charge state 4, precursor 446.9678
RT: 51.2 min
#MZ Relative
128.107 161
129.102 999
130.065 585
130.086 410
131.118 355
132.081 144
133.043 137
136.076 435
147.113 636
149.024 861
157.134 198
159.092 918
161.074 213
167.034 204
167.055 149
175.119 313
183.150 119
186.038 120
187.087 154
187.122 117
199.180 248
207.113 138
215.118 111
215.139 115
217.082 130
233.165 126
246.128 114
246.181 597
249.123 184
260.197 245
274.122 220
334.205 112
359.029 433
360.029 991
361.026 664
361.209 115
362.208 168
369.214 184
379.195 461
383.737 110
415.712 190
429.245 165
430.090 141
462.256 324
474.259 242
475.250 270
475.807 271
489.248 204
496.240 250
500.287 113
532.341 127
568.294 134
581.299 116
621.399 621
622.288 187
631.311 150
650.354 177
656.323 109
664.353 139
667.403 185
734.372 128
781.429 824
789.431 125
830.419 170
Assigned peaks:
147.11 y1+
246.18 y2+
361.21 y3+
462.26 y4+
622.29 y5+
830.42 b7+
415.71 b7++
489.25 b8++
129.10 y1-H2O+
130.09 y1-NH3+
161.07 a2+
133.04 imm(C(cam))
159.09 imm(W)
Proposed sequence: GMKDRLEFWC(cam)TDVK, probability 99%
Theoretical neutral mass: 1783.8386 Da; Matched intensity: 28%; Cleavages seen: 7 of 13; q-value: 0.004; Protein match: 26S proteasome non-ATPase regulatory subunit 13 (PSMD13, Q9UNM6); Organism: Homo sapiens; Order not fixed by the main ion series: G1-E7

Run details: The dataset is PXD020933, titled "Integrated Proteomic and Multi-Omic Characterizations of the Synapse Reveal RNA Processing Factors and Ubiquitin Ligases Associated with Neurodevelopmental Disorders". Species listed for the study: Homo sapiens and Mus musculus. enzyme=trypsin. These are HCD spectra acquired on Q Exactive.